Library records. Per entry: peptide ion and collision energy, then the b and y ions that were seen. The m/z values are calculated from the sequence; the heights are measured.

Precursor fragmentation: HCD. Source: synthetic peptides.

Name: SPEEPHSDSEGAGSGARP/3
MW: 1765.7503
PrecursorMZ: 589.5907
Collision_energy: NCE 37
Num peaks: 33
116.071 5 y(1)
185.092 25 b(2)
244.135 4 y(5) 2+
272.172 3 y(2)
314.135 14 b(3)
339.148 7 b(6) 2+
343.209 6 y(3)
400.230 32 y(4)
440.178 14 b(8) 2+
443.177 8 b(4)
483.694 2 b(9) 2+
487.262 27 y(5)
544.284 100 y(6)
548.215 5 b(10) 2+
576.726 5 b(11) 2+
614.271 23 y(13) 2+
615.321 24 y(7)
662.797 30 y(14) 2+
672.342 66 y(8)
684.271 1 b(14) 2+
727.319 2 y(15) 2+
791.840 6 y(16) 2+
801.385 13 y(9)
840.366 3 y(17) 2+
879.348 3 b(8)
888.417 22 y(10)
966.380 2 b(9)
1003.444 13 y(11)
1090.476 28 y(12)
1095.422 1 b(10)
1152.444 4 b(11)
1227.535 4 y(13)
1324.588 3 y(14)

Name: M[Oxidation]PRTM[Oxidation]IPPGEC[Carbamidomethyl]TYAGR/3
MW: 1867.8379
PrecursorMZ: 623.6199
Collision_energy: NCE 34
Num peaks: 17
175.119 23 y(1)
303.178 11 y(3)
325.143 33 b(5) 2+
364.163 5 y(6) 2+
381.685 9 b(6) 2+
466.241 20 y(4)
502.244 12 b(4)
505.722 50 y(9) 2+
554.248 91 y(10) 2+
567.289 17 y(5)
649.280 51 b(5)
727.319 38 y(6)
762.364 72 b(6)
856.362 13 y(7)
913.383 39 y(8)
1010.436 100 y(9)
1107.489 29 y(10)

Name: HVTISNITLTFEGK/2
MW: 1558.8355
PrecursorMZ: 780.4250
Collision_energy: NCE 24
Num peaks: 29
147.113 2 y(1)
204.134 10 y(2)
237.135 89 b(2)
333.177 5 y(3)
338.182 10 b(3)
433.740 1 b(8) 2+
451.266 6 b(4)
480.245 7 y(4)
538.298 3 b(5)
540.806 2 b(10) 2+
581.293 9 y(5)
611.838 1 y(11) 2+
652.341 2 b(6)
694.377 4 y(6)
711.896 1 y(13) 2+
765.425 9 b(7)
795.425 12 y(7)
866.473 3 b(8)
908.509 4 y(8)
979.557 5 b(9)
1022.552 6 y(9)
1080.605 4 b(10)
1109.584 19 y(10)
1222.668 12 y(11)
1227.673 2 b(11)
1323.715 100 y(12)
1356.716 7 b(12)
1413.737 2 b(13)
1422.784 11 y(13)

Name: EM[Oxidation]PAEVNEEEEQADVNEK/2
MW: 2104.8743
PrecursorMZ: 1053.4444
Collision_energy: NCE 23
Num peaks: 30
147.113 2 y(1)
276.155 3 y(2)
277.085 11 b(2)
390.198 14 y(3)
445.175 4 b(4)
489.267 6 y(4)
574.218 6 b(5)
604.294 8 y(5)
673.286 8 b(6)
675.331 7 y(6)
787.329 2 b(7)
803.389 5 y(7)
831.360 1 y(14) 2+
915.405 100 y(16) 2+
916.372 8 b(8)
932.432 6 y(8)
988.923 1 y(17) 2+
1045.414 8 b(9)
1061.475 5 y(9)
1174.457 2 b(10)
1190.517 6 y(10)
1303.500 2 b(11)
1319.560 4 y(11)
1431.558 1 b(12)
1433.603 13 y(12)
1502.595 1 b(13)
1532.671 6 y(13)
1617.622 1 b(14)
1661.714 2 y(14)
1829.804 2 y(16)

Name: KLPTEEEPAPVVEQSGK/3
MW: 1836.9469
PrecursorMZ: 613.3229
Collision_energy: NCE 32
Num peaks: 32
147.113 3 y(1)
204.134 4 y(2)
242.186 9 b(2)
291.166 10 y(3)
324.172 1 y(6) 2+
339.239 1 b(3)
349.690 1 b(6) 2+
373.706 1 y(7) 2+
414.211 5 b(7) 2+
419.225 12 y(4)
422.232 100 y(8) 2+
440.287 1 b(4)
457.751 1 y(9) 2+
462.737 6 b(8) 2+
498.256 2 b(9) 2+
506.277 4 y(10) 2+
546.782 3 b(10) 2+
548.267 22 y(5)
569.329 6 b(5)
596.316 1 b(11) 2+
647.336 66 y(6)
698.372 11 b(6)
746.404 25 y(7)
798.891 1 y(15) 2+
827.415 61 b(7)
843.457 80 y(8)
855.433 1 y(16) 2+
914.494 4 y(9)
924.467 1 b(8)
995.504 32 b(9)
1011.547 7 y(10)
1191.626 1 b(11)

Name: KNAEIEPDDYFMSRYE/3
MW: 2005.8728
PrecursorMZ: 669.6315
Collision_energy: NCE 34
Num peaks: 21
148.060 27 y(1)
311.124 13 y(2)
314.182 4 b(3)
343.152 2 y(5) 2+
416.687 2 y(6) 2+
443.225 15 b(4)
467.225 11 y(3)
554.257 81 y(4)
556.309 21 b(5)
588.264 1 b(10) 2+
661.772 3 y(10) 2+
685.297 100 y(5)
832.366 62 y(6)
848.885 2 b(14) 2+
897.431 3 b(8)
995.429 14 y(7)
1012.458 28 b(9)
1110.456 7 y(8)
1175.521 8 b(10)
1225.483 3 y(9)
1322.536 1 y(10)

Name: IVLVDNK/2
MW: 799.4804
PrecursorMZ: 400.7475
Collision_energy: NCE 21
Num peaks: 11
213.160 40 b(2)
261.156 8 y(2)
294.671 3 y(5) 2+
326.244 3 b(3)
344.205 1 y(6) 2+
376.183 6 y(3)
425.312 1 b(4)
475.251 11 y(4)
540.339 1 b(5)
588.335 100 y(5)
687.404 16 y(6)